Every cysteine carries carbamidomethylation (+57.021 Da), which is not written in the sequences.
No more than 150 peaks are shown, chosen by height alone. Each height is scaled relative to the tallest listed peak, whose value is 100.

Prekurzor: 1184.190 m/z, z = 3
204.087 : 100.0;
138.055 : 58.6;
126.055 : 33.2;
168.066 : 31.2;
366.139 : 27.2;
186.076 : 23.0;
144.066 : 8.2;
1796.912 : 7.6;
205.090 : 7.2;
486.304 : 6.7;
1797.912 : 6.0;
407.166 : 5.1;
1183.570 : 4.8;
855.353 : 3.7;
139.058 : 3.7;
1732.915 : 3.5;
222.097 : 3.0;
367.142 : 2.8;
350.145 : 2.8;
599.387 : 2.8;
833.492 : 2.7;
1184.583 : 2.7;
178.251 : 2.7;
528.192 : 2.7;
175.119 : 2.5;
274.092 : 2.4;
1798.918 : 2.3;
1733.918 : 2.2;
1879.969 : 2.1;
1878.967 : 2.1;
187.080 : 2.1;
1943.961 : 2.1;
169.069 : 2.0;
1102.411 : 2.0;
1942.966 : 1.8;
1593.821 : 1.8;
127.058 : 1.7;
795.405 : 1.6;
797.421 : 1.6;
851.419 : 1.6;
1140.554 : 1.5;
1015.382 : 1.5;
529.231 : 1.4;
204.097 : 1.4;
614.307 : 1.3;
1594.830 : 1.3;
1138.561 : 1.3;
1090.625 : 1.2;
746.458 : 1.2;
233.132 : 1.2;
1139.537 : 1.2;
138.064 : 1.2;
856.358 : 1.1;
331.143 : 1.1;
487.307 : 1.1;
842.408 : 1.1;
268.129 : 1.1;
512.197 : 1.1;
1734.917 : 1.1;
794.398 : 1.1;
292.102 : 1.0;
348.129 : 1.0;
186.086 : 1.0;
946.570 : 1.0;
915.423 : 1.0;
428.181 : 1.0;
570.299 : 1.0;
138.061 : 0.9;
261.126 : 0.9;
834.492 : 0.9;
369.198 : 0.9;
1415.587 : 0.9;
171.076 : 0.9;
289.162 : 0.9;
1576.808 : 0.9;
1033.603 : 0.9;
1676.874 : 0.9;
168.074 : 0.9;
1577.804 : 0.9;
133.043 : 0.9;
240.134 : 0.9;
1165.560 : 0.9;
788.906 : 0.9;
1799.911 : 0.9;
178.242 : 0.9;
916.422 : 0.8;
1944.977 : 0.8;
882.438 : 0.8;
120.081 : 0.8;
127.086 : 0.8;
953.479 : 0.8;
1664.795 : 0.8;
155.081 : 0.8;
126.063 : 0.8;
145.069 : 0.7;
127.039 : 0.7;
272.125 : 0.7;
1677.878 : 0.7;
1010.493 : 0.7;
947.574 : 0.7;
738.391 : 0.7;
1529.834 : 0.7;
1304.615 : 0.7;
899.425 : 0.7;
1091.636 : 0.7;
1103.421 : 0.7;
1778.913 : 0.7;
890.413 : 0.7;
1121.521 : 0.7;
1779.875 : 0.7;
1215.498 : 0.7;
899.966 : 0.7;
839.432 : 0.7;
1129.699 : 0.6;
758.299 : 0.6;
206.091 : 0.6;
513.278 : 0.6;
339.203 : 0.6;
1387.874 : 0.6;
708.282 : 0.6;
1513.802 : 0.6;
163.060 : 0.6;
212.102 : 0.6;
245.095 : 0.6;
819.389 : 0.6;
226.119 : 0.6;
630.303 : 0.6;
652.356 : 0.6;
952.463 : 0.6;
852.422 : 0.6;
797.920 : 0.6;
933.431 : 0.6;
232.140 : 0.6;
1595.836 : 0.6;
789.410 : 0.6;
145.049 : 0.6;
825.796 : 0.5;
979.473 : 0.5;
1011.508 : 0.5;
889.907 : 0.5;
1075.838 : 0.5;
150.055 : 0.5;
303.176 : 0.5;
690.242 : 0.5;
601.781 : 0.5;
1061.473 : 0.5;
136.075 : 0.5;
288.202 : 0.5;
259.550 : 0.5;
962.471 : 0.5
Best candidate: M[Oxidation]IENGSLSFLPTLR, glycosylated (about 1956 Da of glycan, composition uncertain), taking the precursor as the M+1 isotope peak (prob. 0.90)
Ion assignments:
175.119	y1
486.304	y4
599.387	y5
746.458	y6
833.492	y7
946.570	y8
1090.625	y10
233.132	a2
138.055	ox HexNAc fragment
144.066	ox HexNAc fragment
168.066	ox HexNAc-2H2O
186.076	ox HexNAc-H2O
204.087	ox HexNAc
366.139	ox HexHexNAc
512.197	ox HexHexNAcFuc
528.192	ox Hex2HexNAc
797.421	Y0²⁺
1593.821	Y0
1796.912	Y1
1942.966	Y1+Fuc
139.058	ox HexNAc fragment iso1
145.069	ox HexNAc fragment iso1
169.069	ox HexNAc-2H2O iso1
187.080	ox HexNAc-H2O iso1
205.090	ox HexNAc iso1
206.091	ox HexNAc iso2
367.142	ox HexHexNAc iso1
487.307	y4 iso1
797.920	Y0²⁺ iso1
834.492	y7 iso1
947.574	y8 iso1
1091.636	y10 iso1
1594.830	Y0 iso1
1595.836	Y0 iso2
1797.912	Y1 iso1
1798.918	Y1 iso2
1799.911	Y1 iso3
1943.961	Y1+Fuc iso1
1944.977	Y1+Fuc iso2

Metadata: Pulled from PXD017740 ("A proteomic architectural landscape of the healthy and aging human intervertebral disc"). Organism of origin: Homo sapiens. Experimental condition: material: intervertebral disc; extract: 4M guanidine hydrochloride extract, tryptic peptides; fraction: high pH reversed-phase fraction 2. enzyme=trypsin. Acquisition: HCD on Orbitrap Fusion Lumos.